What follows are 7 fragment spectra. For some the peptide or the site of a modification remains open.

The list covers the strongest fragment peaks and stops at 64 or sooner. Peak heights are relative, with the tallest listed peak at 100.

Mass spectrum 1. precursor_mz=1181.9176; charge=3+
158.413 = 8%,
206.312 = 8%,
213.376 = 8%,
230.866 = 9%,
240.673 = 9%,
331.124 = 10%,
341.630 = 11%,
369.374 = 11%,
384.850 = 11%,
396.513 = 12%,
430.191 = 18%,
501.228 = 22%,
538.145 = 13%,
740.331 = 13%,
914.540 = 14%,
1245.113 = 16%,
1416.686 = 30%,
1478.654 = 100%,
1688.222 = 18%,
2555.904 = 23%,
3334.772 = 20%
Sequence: SENVAVLVDEPLIHATTYIPLDNANSNLM(+15.99)MDK
Confidence: less likely
Alternative assignments: SENVAVLVDEPLIHATTYIPLDNANSNLMM(+15.99)DK [less likely]
The peaks do not settle the modification site.
Peak labels under the best match:
* 1478.654 = y13
* 501.228 = b5
* 430.191 = b4
* 331.124 = b3

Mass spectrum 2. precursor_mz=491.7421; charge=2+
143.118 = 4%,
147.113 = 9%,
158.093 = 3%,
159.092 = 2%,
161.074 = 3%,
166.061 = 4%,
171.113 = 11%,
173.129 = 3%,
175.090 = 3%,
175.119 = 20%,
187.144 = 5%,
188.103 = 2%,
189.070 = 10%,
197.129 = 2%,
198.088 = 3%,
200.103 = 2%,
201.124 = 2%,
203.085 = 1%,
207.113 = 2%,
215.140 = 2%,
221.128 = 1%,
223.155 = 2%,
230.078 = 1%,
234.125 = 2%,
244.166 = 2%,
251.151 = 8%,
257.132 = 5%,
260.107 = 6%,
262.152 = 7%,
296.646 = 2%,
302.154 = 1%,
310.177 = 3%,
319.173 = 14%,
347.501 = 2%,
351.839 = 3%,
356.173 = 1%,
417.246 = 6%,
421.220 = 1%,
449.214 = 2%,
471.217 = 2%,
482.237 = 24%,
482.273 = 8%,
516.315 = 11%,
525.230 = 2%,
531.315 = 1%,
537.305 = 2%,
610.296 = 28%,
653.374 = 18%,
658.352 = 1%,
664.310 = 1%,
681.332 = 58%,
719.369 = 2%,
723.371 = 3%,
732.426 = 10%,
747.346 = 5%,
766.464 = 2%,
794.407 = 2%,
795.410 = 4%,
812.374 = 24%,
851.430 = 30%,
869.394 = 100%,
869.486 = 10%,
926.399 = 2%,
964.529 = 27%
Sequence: IGMAQYGSR
Confidence: almost certain
Alternative assignments: none found
Calculated mass: 981.4702 Da; Precursor error: -0.6 ppm; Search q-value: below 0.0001; Taxon: Mus musculus
Peak labels:
* 869.394 = y8
* 681.332 = y6
* 610.296 = y5
* 812.374 = y7
* 482.237 = y4
* 175.119 = y1
* 319.173 = y3
* 171.113 = b2
* 189.070 = GM internal
* 262.152 = y2
* 260.107 = GMA internal
* 143.118 = a2
* 158.093 = y1-NH3
* 161.074 = GM-CO internal
* 175.090 = MA-CO internal
* 296.646 = y5-H2O^2+
* 200.103 = AQ internal
* 664.310 = b6
* 203.085 = MA internal
* 302.154 = b3

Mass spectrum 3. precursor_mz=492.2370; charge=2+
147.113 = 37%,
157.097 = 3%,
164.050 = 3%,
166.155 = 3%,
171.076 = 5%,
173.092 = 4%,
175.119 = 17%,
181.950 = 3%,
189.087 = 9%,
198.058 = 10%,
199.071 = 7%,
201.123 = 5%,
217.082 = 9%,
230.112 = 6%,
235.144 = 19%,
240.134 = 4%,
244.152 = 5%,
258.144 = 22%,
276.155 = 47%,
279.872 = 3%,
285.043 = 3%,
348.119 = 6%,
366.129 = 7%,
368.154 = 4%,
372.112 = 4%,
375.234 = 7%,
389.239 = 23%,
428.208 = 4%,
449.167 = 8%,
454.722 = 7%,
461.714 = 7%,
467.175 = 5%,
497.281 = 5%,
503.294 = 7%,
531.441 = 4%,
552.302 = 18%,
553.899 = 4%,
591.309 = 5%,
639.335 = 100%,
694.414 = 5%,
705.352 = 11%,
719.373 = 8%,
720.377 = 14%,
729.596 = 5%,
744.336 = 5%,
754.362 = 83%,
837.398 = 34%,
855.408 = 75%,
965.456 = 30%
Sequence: GATDSYIEK
Confidence: almost certain
Alternative assignments: none found
Calculated mass: 982.4607 Da; Precursor error: -1.3 ppm; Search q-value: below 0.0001; Taxon: Mus musculus
Peak labels:
* 639.335 = y5
* 754.362 = y6
* 855.408 = y7
* 276.155 = y2
* 147.113 = y1
* 837.398 = y7-H2O
* 389.239 = y3
* 258.144 = y2-H2O
* 552.302 = y4
* 217.082 = TD internal
* 189.087 = TD-CO internal
* 366.129 = DSY internal
* 454.722 = y8-H2O^2+
* 199.071 = TD-H2O internal
* 348.119 = DSY-H2O internal
* 230.112 = b3
* 467.175 = TDSY internal
* 428.208 = y7^2+
* 173.092 = AT internal

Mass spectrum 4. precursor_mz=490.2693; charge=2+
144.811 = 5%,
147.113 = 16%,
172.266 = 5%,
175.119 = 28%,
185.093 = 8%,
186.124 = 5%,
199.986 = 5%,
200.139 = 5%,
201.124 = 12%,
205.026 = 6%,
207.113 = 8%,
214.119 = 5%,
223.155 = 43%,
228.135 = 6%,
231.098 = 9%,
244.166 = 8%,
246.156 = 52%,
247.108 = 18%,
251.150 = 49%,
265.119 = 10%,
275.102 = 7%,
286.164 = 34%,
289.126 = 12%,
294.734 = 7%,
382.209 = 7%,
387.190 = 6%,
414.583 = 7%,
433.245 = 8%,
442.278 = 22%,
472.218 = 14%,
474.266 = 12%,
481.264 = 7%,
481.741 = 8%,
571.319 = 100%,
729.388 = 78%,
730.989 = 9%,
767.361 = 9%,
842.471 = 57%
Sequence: HLSAEPGLR
Confidence: almost certain
Alternative assignments: none found
Calculated mass: 978.5247 Da; Precursor error: -0.6 ppm; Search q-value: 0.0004; Taxon: Mus musculus
Peak labels:
* 571.319 = y5
* 729.388 = y7
* 842.471 = y8
* 251.150 = b2
* 223.155 = a2
* 286.164 = y5^2+
* 175.119 = y1
* 442.278 = y4
* 201.124 = LS internal
* 481.264 = p-H2O^2+

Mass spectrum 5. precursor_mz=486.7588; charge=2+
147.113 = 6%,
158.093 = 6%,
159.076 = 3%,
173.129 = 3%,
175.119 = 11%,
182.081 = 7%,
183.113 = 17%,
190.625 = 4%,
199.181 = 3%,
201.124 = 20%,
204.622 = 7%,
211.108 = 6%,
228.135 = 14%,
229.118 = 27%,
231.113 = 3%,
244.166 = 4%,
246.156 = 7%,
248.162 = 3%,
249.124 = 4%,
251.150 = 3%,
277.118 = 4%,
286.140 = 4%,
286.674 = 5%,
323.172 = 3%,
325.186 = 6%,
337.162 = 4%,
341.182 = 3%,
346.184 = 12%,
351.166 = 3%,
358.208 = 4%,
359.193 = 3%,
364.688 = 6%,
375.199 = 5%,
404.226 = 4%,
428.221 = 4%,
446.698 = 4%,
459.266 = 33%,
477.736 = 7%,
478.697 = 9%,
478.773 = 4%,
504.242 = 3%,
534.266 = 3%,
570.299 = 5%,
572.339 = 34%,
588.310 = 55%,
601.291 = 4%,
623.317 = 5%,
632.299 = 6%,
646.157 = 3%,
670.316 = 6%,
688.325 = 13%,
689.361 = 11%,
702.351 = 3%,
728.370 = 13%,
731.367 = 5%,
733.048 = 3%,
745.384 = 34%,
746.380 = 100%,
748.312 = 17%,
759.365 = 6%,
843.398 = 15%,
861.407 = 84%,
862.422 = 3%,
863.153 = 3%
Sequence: VQLQEAER
Confidence: almost certain
Alternative assignments: none found
Calculated mass: 971.5036 Da; Precursor error: -0.6 ppm; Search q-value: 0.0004; Taxon: Mus musculus
Peak labels:
* 745.384 = y6
* 228.135 = b2
* 175.119 = y1
* 632.299 = y5
* 211.108 = b2-NH3
* 158.093 = y1-NH3
* 375.199 = y3
* 428.221 = y7-H2O^2+
* 504.242 = y4

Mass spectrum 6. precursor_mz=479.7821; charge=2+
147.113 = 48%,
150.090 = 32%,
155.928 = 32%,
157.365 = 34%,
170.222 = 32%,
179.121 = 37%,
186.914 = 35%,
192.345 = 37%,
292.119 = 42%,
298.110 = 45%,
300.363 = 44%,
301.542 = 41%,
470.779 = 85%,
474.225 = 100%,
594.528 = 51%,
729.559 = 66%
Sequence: EDKTPLKK
Confidence: highly likely
Alternative assignments: none found
Calculated mass: 957.5495 Da; Precursor error: +0.2 ppm; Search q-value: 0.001; Taxon: Mus musculus
Peak labels:
* 474.225 = b4
* 470.779 = p-H2O^2+
* 147.113 = y1

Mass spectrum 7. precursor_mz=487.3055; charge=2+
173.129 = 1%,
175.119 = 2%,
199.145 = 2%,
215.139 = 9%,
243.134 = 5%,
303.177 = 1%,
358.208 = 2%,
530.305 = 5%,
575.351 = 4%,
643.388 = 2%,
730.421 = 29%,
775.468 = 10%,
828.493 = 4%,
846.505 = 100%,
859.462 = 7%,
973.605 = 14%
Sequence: VVLSLVSTR
Confidence: highly likely
Alternative assignments: none found
Calculated mass: 972.5968 Da; Precursor error: -0.3 ppm; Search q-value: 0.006; Taxon: Mus musculus
Peak labels:
* 973.605 = p
* 775.468 = y7
* 575.351 = y5
* 175.119 = y1
* 199.145 = b2

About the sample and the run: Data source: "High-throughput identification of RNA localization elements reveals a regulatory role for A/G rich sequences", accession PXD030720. Species: Mus musculus. Digestion: trypsin. Source instrument: Q Exactive HF. These are deconvoluted peaks, so an ion of higher charge, the precursor included, can appear at its 1+ m/z.